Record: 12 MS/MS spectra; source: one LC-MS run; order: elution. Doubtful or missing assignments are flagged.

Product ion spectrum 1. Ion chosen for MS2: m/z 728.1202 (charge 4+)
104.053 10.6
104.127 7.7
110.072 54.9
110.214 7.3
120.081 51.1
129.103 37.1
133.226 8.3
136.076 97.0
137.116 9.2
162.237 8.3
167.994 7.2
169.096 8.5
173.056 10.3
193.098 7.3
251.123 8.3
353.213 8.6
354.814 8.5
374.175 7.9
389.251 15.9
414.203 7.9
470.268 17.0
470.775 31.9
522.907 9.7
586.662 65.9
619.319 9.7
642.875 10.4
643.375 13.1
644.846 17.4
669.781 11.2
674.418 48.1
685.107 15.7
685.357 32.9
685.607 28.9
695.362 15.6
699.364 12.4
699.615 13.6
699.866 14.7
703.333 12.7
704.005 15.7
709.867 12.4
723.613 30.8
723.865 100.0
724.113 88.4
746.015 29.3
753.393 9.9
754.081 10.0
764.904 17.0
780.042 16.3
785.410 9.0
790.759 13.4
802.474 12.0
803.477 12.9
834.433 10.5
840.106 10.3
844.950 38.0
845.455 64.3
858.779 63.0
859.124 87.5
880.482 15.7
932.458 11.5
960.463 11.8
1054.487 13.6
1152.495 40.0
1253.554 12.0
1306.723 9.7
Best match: N[Deamidated]GYGFINRNDTKEDVFVHQTAIKKN - leaning
Identified fragments: 110.072: immonium H | 120.081: immonium F | 136.076: immonium Y | 173.056: b2 | 389.251: y3 | 470.268: y8 2+ | 586.662: y15 3+ | 642.875: y11 2+ | 643.375: y11 2+ 13C | 674.418: y6 | 685.107: y23 4+ | 685.357: y23 4+ 13C | 685.607: y23 4+ 13C2 | 699.364: y24 4+ | 699.615: y24 4+ 13C | 699.866: y24 4+ 13C2 | 703.333: b18 3+ | 723.613: p-H2O 4+ | 723.865: p-NH3 4+ | 724.113: p-NH3 4+ 13C | 746.015: b19 3+ | 764.904: y13 2+ | 790.759: y20 3+ | 802.474: y7 | 858.779: y22 3+ | 1054.487: b18 2+ | 1152.495: b10 | 1253.554: b11

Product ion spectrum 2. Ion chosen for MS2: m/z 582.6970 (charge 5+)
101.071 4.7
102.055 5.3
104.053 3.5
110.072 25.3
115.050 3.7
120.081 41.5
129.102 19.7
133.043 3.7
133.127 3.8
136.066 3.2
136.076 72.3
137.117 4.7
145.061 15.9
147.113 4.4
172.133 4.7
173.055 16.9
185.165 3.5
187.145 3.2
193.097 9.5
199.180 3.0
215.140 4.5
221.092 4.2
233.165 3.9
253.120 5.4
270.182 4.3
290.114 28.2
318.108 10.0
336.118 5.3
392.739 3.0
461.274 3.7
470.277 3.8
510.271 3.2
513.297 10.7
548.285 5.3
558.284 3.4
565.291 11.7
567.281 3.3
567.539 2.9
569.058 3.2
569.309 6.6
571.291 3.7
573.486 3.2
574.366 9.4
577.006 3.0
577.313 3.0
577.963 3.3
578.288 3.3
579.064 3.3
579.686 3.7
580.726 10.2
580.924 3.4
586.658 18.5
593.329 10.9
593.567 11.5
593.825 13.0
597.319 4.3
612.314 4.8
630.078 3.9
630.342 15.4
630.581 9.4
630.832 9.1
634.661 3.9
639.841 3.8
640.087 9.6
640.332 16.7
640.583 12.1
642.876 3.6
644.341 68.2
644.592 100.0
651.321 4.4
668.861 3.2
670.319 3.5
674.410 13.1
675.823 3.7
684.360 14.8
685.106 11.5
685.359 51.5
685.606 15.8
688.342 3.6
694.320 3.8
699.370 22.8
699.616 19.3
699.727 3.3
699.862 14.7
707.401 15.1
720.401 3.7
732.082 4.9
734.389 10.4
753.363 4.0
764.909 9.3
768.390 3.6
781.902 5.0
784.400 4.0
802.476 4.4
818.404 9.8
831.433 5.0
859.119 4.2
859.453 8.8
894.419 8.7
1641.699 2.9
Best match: N[Deamidated]GYGFINRNDTKEDVFVHQTAIKKN - fairly confident
Identified fragments: 101.071: immonium Q | 102.055: immonium E | 110.072: immonium H | 115.050: y1-H2O | 120.081: immonium F | 136.076: immonium Y | 145.061: a2 | 173.055: b2 | 318.108: b3-H2O | 336.118: b3 | 392.739: y7-H2O 2+ | 461.274: y8-H2O 2+ | 470.277: y8 2+ | 510.271: y13 3+ | 548.285: y23 5+ | 586.658: y15 3+ | 593.329: y10 2+ | 642.876: y11 2+ | 674.410: y6 | 764.909: y13 2+ | 802.476: y7

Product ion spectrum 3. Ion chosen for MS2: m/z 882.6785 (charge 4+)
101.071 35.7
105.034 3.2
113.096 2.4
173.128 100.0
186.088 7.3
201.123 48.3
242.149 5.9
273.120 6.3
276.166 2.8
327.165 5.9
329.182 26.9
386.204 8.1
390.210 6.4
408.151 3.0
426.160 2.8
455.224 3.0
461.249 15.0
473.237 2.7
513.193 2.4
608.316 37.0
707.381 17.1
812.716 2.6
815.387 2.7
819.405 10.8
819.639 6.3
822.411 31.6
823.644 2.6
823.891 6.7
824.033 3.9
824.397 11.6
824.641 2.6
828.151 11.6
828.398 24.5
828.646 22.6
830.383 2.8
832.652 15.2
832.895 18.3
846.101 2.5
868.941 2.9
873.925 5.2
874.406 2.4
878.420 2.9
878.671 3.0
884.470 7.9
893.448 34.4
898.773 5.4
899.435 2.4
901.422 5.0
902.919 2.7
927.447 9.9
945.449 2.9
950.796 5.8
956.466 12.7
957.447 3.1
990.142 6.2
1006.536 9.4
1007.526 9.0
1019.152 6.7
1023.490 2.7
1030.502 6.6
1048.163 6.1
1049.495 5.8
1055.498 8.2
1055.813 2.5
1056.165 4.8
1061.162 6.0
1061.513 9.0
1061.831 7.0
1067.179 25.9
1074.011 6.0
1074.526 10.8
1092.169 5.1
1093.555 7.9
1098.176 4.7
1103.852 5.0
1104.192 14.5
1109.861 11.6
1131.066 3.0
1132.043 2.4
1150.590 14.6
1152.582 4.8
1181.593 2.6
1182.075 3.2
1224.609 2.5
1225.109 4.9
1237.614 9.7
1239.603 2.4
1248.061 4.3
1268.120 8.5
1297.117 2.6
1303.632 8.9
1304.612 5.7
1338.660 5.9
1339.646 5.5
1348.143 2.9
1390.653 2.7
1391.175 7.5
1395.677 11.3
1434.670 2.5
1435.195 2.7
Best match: SIQGSSTSSSASSTLSHGEVKGTSGSLADVFAN[Deamidated]TRI - fairly confident
Identified fragments: 101.071: immonium Q | 173.128: a2 | 201.123: b2 | 329.182: b3 | 386.204: b4 | 455.224: b5-H2O | 473.237: b5 | 832.652: y34 4+ | 868.941: y17 2+ | 878.420: p-NH3 4+ | 878.671: p-NH3 4+ 13C | 927.447: y28 3+ | 956.466: y29 3+ | 990.142: y30 3+ | 1007.526: y9 | 1019.152: y31 3+ | 1030.502: y20 2+ | 1048.163: y32 3+ | 1067.179: y33 3+ | 1074.011: y21 2+ | 1109.861: y34 3+ | 1224.609: y24 2+ | 1225.109: y24 2+ 13C | 1268.120: y25 2+ | 1303.632: y26 2+ | 1338.660: y27-NH3 2+ | 1390.653: y28 2+

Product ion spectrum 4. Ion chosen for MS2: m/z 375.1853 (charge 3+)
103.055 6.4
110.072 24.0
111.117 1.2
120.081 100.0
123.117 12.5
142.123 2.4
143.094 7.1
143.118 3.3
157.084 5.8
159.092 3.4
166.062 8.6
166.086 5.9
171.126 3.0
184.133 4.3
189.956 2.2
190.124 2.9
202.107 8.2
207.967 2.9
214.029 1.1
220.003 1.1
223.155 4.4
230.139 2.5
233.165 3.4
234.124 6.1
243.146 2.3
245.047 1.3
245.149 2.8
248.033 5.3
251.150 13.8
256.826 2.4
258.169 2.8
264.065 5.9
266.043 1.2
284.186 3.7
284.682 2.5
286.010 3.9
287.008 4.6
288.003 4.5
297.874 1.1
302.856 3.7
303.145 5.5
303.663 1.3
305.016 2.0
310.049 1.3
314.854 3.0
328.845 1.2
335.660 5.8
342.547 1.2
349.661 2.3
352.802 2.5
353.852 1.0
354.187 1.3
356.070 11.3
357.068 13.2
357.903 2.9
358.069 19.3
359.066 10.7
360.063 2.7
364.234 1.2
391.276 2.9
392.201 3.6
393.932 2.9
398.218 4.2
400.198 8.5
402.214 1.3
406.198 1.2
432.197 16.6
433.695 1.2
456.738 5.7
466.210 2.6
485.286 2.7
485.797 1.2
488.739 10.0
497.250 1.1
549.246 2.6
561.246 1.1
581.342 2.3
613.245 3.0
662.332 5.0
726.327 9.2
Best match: FIHLM[Oxidation]YHF - confident
Identified fragments: 110.072: immonium H | 120.081: immonium F | 166.086: y1 | 223.155: IH-CO internal | 233.165: a2 | 243.146: b2-H2O | 251.150: IH internal | 303.145: y2 | 353.852: p-CH4SO 3+ | 354.187: p-CH4SO 3+ 13C | 364.234: IHL internal | 398.218: b3 | 400.198: y6-CH4SO 2+ | 432.197: y6 2+ | 456.738: y7-CH4SO 2+ | 466.210: y3 | 488.739: y7 2+ | 549.246: y4-CH4SO | 561.246: HLM[Oxidation]Y internal | 613.245: y4 | 662.332: y5-CH4SO | 726.327: y5

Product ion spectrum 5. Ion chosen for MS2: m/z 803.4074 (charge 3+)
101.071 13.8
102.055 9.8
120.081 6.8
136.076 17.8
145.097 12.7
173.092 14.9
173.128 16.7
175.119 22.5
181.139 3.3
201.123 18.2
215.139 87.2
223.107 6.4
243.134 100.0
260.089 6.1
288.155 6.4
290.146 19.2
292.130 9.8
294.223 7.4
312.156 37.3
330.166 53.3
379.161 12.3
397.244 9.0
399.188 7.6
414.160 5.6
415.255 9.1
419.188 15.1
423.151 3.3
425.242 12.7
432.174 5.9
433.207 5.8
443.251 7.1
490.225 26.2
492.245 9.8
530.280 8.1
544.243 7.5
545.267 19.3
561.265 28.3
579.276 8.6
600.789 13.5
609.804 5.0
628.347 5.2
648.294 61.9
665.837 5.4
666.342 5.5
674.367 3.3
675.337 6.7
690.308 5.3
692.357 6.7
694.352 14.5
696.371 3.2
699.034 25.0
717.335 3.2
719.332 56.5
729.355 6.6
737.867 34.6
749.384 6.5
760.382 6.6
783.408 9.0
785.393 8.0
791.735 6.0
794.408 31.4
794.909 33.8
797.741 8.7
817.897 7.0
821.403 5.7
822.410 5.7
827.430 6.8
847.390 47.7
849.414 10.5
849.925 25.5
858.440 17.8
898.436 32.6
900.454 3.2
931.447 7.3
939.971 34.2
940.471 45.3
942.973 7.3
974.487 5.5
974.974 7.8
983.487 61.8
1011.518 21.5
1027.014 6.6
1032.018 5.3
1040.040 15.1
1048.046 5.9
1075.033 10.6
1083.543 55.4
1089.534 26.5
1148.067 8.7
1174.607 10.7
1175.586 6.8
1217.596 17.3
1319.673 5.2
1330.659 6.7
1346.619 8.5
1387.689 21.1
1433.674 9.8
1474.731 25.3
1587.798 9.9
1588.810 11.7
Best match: LESLSYQLSGLQKQ[Deamidated]ASAAEDRI - fairly confident
Identified fragments: 101.071: immonium Q | 102.055: immonium E | 136.076: immonium Y | 173.128: SL-CO internal | 201.123: SL internal | 215.139: a2 | 243.134: b2 | 312.156: b3-H2O | 330.166: b3 | 425.242: b4-H2O | 443.251: b4 | 530.280: b5 | 545.267: y10 2+ | 600.789: y11-NH3 2+ | 665.837: y12 2+ | 666.342: y12 2+ 13C | 675.337: b6-H2O | 694.352: y13 2+ | 729.355: y14-NH3 2+ | 737.867: y14 2+ | 785.393: y15-H2O 2+ | 794.408: y15 2+ | 794.909: y15 2+ 13C | 797.741: p-NH3 3+ | 821.403: b7 | 822.410: b7 13C | 849.925: y16-NH3 2+ | 858.440: y16 2+ | 931.447: y17-NH3 2+ | 939.971: y17 2+ | 940.471: y17 2+ 13C | 974.487: y18-H2O 2+ | 974.974: y18-NH3 2+ | 983.487: y18 2+ | 1040.040: y19 2+ | 1075.033: y20-NH3 2+ | 1083.543: y20 2+ | 1089.534: y10 | 1148.067: y21 2+ | 1174.607: b11-NH3 | 1217.596: y11 | 1319.673: b12 | 1330.659: y12 | 1387.689: y13 | 1474.731: y14 | 1587.798: y15 | 1588.810: y15 13C

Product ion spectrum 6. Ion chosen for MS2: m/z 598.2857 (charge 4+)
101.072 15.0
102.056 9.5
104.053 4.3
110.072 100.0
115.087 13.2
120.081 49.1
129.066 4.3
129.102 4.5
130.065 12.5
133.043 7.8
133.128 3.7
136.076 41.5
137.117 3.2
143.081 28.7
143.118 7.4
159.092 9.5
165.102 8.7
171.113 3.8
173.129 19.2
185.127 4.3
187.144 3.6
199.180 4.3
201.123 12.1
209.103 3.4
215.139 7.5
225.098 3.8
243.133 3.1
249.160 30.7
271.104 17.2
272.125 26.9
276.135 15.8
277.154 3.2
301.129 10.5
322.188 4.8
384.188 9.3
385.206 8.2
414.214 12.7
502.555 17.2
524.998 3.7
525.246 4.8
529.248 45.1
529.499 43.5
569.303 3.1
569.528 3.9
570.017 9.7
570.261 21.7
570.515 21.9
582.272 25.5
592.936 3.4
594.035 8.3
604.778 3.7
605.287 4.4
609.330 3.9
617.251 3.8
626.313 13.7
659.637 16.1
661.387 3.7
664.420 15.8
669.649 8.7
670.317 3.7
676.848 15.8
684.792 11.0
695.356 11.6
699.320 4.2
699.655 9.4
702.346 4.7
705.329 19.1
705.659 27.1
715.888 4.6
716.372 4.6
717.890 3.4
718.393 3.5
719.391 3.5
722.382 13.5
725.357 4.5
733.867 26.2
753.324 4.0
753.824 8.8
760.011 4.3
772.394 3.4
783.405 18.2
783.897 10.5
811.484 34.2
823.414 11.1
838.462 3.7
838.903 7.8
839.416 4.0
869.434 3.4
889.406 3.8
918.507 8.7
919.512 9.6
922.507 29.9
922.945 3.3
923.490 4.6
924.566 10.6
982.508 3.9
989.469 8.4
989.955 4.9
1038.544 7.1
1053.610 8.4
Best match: IYHSLTGLHC[Carbamidomethyl]VWC[Carbamidomethyl]HLEIHD - confident
Identified fragments: 102.056: immonium E | 110.072: immonium H | 133.043: immonium C(cam) | 136.076: immonium Y | 159.092: immonium W | 249.160: a2 | 271.104: y2 | 277.154: b2 | 384.188: y3 | 414.214: b3 | 502.555: y11 3+ | 529.248: y17 4+ | 529.499: y17 4+ 13C | 570.017: y18 4+ | 592.936: y14 3+ | 594.035: p-NH3 4+ | 604.778: y9 2+ | 626.313: y5 | 659.637: y16 3+ | 669.649: b16 3+ | 684.792: y10 2+ | 705.329: y17 3+ | 705.659: y17 3+ 13C | 725.357: b12-H2O 2+ | 753.324: y11 2+ | 772.394: b7

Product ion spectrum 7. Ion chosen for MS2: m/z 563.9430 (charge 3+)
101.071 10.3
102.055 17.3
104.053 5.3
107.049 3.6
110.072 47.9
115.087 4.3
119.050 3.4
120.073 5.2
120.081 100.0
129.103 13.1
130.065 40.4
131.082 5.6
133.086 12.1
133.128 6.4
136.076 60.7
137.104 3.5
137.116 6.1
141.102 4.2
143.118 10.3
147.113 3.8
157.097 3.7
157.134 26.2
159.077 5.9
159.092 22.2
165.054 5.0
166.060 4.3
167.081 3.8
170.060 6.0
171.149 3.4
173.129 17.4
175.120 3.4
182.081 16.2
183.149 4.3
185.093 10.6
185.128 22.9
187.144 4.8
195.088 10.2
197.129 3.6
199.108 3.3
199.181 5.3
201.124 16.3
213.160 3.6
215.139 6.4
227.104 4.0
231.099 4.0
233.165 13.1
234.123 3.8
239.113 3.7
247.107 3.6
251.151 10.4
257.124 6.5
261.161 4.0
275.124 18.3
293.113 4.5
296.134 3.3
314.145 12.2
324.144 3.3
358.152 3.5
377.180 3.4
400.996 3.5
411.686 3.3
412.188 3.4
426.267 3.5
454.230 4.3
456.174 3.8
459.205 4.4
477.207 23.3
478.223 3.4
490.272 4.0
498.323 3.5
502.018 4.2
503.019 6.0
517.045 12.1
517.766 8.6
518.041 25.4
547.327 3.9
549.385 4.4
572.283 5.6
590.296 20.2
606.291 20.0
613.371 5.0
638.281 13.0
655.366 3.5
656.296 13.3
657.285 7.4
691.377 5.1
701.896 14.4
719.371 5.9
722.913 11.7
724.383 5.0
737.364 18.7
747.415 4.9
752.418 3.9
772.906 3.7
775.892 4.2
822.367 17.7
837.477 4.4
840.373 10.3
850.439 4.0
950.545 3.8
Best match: HHFSFPSIFIYGHT - confident
Identified fragments: 102.055: y1-H2O | 110.072: immonium H | 120.081: immonium F | 136.076: immonium Y | 157.097: PS-CO internal | 167.081: PS-H2O internal | 173.129: SI-CO internal | 185.093: PS internal | 195.088: GH internal | 201.124: SI internal | 233.165: IF-CO internal | 239.113: y4 2+ | 257.124: y2 | 261.161: IF internal | 275.124: b2 | 296.134: y3-H2O | 314.145: y3 | 358.152: YGH internal | 377.180: b6 2+ | 411.686: b7-H2O 2+ | 412.188: b7-H2O 2+ 13C | 459.205: y4-H2O | 477.207: y4 | 517.766: y9 2+ | 572.283: y5-H2O | 590.296: y5 | 638.281: b5-H2O | 656.296: b5 | 737.364: y6 | 822.367: b7-H2O | 840.373: b7 | 850.439: y7

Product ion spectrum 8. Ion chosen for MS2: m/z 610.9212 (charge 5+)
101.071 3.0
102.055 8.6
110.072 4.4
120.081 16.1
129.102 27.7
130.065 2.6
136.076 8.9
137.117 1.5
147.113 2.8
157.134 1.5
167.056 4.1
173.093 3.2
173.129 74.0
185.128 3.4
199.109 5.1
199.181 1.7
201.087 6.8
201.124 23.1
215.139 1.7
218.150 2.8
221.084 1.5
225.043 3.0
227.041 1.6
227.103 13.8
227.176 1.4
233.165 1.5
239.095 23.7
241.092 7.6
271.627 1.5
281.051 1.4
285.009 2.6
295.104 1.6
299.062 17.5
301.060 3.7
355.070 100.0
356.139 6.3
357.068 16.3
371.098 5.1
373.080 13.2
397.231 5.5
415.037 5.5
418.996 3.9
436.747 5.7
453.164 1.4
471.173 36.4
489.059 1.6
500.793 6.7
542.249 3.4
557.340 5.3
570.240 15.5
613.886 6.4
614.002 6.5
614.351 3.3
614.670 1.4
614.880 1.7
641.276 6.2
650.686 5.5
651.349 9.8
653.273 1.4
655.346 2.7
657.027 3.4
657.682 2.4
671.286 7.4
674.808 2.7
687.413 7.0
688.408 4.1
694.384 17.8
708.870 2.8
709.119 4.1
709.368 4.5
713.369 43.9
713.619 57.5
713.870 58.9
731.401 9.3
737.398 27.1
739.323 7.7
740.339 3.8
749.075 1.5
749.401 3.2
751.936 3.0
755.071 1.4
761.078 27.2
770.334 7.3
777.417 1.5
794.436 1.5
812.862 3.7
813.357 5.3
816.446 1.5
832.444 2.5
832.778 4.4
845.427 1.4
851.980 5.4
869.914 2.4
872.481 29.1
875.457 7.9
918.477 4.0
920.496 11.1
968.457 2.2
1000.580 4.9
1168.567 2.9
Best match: SLPEEDVAEIQ[Deamidated]HAEEFLIKPESKVAKL - tentative / SLPEEDVAEIQHAEEFLIKPESKVAKL at M+1 - tentative
Either deamidation, or the instrument picked a heavier isotope.
Identified fragments (top candidate): 102.055: immonium E | 110.072: immonium H | 120.081: immonium F | 173.129: a2 | 201.124: b2 | 356.139: PEE internal | 641.276: PEEDVA internal | 653.273: b6-H2O | 671.286: b6 | 694.384: y18 3+ | 737.398: y19 3+ | 761.078: y20 3+ | 832.444: y22 3+ | 832.778: y22 3+ 13C | 875.457: y23 3+ | 918.477: y24 3+

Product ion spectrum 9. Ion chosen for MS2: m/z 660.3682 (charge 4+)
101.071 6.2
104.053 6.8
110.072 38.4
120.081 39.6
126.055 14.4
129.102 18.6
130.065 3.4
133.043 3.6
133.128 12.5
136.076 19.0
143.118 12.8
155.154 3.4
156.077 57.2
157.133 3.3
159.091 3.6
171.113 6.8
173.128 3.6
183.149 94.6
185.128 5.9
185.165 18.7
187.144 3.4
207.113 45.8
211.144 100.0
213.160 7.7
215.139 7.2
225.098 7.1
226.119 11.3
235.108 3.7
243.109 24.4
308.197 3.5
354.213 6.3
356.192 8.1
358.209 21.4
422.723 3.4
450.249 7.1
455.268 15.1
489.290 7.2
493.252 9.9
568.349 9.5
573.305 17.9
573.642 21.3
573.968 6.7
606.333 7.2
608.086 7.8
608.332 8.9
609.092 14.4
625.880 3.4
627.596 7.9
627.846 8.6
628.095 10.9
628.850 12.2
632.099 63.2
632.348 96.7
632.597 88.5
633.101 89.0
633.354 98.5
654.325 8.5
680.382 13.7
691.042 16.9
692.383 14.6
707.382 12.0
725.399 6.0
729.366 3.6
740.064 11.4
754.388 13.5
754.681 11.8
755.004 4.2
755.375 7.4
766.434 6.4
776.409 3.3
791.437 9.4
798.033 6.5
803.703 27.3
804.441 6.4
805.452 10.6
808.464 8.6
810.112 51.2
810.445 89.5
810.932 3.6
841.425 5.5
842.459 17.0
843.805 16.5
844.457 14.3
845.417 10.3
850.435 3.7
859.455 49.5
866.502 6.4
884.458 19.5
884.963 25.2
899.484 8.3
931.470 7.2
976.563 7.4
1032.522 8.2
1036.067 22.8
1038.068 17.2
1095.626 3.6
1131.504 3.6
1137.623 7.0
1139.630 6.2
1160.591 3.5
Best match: IPPLFPQKPLSLFQTSHTLHLSH - confident
Identified fragments: 101.071: immonium Q | 110.072: immonium H | 120.081: immonium F | 156.077: y1 | 183.149: a2 | 211.144: b2 | 225.098: y2-H2O | 243.109: y2 | 308.197: b3 | 354.213: PQK internal | 356.192: y3 | 422.723: y7 2+ | 455.268: PPLF internal | 493.252: y4 | 568.349: b5 | 573.305: y15 3+ | 573.642: y15 3+ 13C | 606.333: y5 | 632.099: y22 4+ | 632.348: y22 4+ 13C | 632.597: y22 4+ 13C2 | 654.325: y11 2+ | 680.382: PPLFPQ internal | 691.042: y18 3+ | 707.382: y6 | 740.064: y19 3+ | 754.388: y13 2+ | 810.112: y21 3+ | 810.445: y21 3+ 13C | 810.932: y14 2+ | 842.459: y22 3+ | 859.455: y15 2+ | 931.470: y8 | 1032.522: y9 | 1036.067: y18 2+ | 1160.591: y10

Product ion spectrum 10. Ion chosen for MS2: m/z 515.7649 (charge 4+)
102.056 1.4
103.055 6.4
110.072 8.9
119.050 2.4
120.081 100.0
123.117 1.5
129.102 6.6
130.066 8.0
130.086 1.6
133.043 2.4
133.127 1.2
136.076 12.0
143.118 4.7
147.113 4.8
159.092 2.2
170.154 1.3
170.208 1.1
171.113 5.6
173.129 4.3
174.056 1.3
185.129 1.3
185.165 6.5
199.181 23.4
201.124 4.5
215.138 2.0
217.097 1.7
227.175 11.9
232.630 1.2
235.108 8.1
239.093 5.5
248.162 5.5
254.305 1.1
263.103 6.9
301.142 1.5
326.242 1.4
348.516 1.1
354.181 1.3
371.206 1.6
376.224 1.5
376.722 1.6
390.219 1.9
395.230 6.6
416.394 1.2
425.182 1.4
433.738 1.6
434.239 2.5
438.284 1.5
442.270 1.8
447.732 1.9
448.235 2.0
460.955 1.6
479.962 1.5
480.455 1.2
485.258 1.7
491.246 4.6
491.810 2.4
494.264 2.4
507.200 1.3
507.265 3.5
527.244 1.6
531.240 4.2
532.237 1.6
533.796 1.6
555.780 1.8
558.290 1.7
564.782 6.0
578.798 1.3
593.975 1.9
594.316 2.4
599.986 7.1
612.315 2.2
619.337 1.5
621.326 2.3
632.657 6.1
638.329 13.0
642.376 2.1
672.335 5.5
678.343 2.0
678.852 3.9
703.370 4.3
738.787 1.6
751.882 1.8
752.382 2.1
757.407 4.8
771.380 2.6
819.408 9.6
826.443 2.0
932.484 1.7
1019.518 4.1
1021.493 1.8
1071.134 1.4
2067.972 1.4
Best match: FDFLRPQHSLFNYFTK - confident
Identified fragments: 110.072: immonium H | 120.081: immonium F | 129.102: y1-H2O | 130.086: y1-NH3 | 136.076: immonium Y | 147.113: y1 | 173.129: SL-CO internal | 201.124: SL internal | 235.108: a2 | 248.162: y2 | 263.103: b2 | 395.230: y3 | 425.182: FNY internal | 555.780: b9-H2O 2+ | 558.290: y4 | 564.782: b9 2+ | 578.798: y9 2+ | 599.986: y14 3+ | 612.315: b10-H2O 2+ | 621.326: b10 2+ | 638.329: y15 3+ | 672.335: y5 | 751.882: b12 2+ | 752.382: b12 2+ 13C | 819.408: y6 | 932.484: y7 | 1019.518: y8

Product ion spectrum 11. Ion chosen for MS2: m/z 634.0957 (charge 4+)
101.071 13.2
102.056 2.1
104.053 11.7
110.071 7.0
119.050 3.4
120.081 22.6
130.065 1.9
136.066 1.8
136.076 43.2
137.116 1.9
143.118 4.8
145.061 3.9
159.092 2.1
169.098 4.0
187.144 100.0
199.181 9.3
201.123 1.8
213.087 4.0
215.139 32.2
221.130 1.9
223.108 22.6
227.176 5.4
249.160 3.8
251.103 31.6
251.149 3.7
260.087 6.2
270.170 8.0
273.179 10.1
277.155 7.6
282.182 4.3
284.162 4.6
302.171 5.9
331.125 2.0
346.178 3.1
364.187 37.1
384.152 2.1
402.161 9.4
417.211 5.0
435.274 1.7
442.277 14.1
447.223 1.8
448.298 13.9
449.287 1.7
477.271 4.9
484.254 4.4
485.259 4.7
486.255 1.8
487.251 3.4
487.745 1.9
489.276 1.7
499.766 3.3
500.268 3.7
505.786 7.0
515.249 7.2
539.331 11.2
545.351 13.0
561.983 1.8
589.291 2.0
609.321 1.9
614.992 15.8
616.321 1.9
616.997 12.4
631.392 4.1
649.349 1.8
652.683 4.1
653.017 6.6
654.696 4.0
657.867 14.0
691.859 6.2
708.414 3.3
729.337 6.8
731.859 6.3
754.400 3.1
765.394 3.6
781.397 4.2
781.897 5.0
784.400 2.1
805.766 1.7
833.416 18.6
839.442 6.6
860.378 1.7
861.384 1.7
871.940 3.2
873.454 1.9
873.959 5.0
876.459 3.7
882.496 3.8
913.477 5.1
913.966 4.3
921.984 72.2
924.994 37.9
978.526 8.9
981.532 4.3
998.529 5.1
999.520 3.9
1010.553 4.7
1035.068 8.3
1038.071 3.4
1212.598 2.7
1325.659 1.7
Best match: TLSYLLPAIVHINHQPFLERGD - confident
Identified fragments: 101.071: immonium Q | 102.056: immonium E | 110.071: immonium H | 120.081: immonium F | 136.076: immonium Y | 169.098: PA internal | 187.144: a2 | 199.181: LL-CO internal | 201.123: LS internal | 215.139: b2 | 223.108: SY-CO internal | 227.176: LL internal | 249.160: YL-CO internal | 251.103: SY internal | 251.149: HI internal | 277.155: YL internal | 282.182: LPA internal | 284.162: b3-H2O | 302.171: b3 | 346.178: LSY-H2O internal | 364.187: LSY internal | 417.211: y7 2+ | 447.223: b4-H2O | 477.271: LSYL internal | 589.291: y5 | 614.992: y16 3+ | 631.392: PAIVHI internal | 652.683: y17 3+ | 653.017: y17 3+ 13C | 731.859: y12 2+ | 781.397: y13 2+ | 781.897: y13 2+ 13C | 833.416: y7 | 873.454: y15 2+ | 913.477: y16-NH3 2+ | 921.984: y16 2+ | 978.526: y17 2+ | 1035.068: y18 2+ | 1325.659: y11

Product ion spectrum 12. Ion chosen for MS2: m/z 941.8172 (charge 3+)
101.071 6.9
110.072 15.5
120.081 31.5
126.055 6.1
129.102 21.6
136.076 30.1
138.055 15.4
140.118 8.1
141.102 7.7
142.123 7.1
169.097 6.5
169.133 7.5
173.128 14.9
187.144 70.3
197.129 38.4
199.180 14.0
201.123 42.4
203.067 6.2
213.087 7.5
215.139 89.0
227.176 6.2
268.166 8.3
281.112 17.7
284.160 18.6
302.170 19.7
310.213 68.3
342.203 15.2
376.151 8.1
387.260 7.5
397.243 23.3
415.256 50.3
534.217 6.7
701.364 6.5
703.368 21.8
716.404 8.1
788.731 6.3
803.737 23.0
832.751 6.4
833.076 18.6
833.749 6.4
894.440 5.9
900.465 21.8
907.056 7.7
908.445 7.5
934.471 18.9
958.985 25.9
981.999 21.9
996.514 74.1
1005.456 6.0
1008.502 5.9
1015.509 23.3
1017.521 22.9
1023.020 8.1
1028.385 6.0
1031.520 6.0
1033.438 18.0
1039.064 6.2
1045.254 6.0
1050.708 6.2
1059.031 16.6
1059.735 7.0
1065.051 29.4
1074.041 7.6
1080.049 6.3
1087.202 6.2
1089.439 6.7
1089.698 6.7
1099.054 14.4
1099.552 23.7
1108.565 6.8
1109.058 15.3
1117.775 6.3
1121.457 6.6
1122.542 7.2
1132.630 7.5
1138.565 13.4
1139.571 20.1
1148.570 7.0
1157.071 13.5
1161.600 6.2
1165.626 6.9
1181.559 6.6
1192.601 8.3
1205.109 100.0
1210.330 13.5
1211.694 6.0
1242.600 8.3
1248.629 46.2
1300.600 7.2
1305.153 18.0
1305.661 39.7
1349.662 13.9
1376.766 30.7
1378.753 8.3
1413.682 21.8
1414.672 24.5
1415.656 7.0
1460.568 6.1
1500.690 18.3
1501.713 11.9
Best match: LTISPDYAYGATGHPGIIPPHATLVFD - fairly confident
Identified fragments: 110.072: immonium H | 120.081: immonium F | 136.076: immonium Y | 173.128: IS-CO internal | 187.144: a2 | 197.129: b2-H2O | 199.180: II-CO internal | 201.123: IS internal | 213.087: PD internal | 215.139: b2 | 227.176: II internal | 268.166: PGI internal | 281.112: y2 | 284.160: TIS-H2O internal | 302.170: TIS internal | 310.213: b3-H2O | 376.151: PDY internal | 387.260: a4 | 397.243: b4-H2O | 415.256: b4 | 900.465: y18 2+ | 981.999: y19 2+ | 996.514: y9 | 1017.521: y20 2+ | 1080.049: b21 2+ | 1099.054: y21 2+ | 1099.552: y21 2+ 13C | 1157.071: b23-H2O 2+ | 1205.109: y23 2+ | 1248.629: y24 2+ | 1305.153: y25 2+ | 1305.661: y25 2+ 13C | 1376.766: y13

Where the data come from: The analysed material came from Homo sapiens. Tandem mass spectra were obtained by HCD.